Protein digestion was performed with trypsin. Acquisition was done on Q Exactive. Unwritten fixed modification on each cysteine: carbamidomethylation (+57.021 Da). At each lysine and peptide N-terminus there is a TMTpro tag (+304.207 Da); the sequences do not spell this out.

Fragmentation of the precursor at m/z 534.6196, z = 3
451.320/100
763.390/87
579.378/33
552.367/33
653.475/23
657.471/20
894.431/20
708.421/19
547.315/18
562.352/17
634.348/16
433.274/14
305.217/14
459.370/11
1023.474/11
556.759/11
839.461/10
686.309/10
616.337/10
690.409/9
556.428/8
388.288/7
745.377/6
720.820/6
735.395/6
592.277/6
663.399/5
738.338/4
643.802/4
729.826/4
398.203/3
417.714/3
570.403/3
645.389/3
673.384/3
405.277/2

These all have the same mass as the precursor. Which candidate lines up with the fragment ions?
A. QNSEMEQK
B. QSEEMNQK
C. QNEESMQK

QNSEMEQK, choice A. Matched b and y fragment ions: 10 for A, 4 for B and 5 for C.

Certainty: 0.99
Peak annotations: 405.28 (a1), 433.27 (b1), 451.32 (y1), 547.32 (b2), 562.35 (y2-17), 579.38 (y2), 616.34 (b3-18), 634.35 (b3), 690.41 (y3-18), 708.42 (y3), 735.40 (a4), 745.38 (b4-18), 763.39 (b4), 839.46 (y4), 894.43 (b5), 1023.47 (b6)